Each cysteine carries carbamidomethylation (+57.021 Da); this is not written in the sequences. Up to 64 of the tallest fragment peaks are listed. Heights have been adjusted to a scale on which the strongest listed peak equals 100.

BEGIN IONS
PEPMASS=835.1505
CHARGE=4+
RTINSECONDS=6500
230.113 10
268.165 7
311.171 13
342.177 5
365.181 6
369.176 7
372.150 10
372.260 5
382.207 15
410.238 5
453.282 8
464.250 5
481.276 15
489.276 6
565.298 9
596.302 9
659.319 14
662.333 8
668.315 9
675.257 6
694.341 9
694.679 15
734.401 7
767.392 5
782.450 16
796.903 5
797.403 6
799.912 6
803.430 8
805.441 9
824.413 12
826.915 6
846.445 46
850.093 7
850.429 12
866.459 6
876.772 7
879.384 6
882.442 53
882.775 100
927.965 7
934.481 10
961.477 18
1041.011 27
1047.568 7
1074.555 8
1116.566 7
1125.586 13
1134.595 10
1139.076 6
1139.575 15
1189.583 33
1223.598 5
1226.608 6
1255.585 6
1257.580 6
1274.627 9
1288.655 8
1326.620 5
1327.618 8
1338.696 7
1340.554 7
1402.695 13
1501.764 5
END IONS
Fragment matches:
668.32,y6
659.32,y12++
796.90,y14++ +FK
846.45,y15++ +V
927.97,y16++ +Y
1041.01,y18++ +PE
694.34,y18+++
1139.08,y20++ +PV
1274.63,y23++ +PSS
850.09,y23+++
882.44,y24+++ +P
372.15,b5-H2O
675.26,b8-H2O
1326.62,b26-H2O++
369.18,internal PPSS
410.24,internal KPPS
565.30,internal PPSSPV
694.68,y18+++ isotope
797.40,y14++ isotope
850.43,y23+++ isotope
882.78,y24+++ isotope
1139.58,y20++ isotope
Peptide: SSGSASSEPPSSPVPEYVFKPPSRPDFGTMGR - 90%
Modifications: none; Theoretical neutral mass: 3336.5721 Da; Intensity explained: 50%; From protein: Argonaute RISC catalytic component 2 (AGO2, A0A671X3H3); Location: 7-38; Stretches of unproven order: S1-E8, P10-S12, P13-V14, P15-E16, F19-K20, P21-D26, F27-R32
Probably mixed in: NVQAEEMVEFSSGLK (2+, m/z 834.40): b3 342.18, y7 767.39, y8 866.46, y11 1255.59

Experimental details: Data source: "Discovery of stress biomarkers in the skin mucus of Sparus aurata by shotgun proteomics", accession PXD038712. The sample comes from Sparus aurata. Sample conditions: material: skin mucus; treatment: hypoxia. For digestion, trypsin was used. Measured on Q Exactive.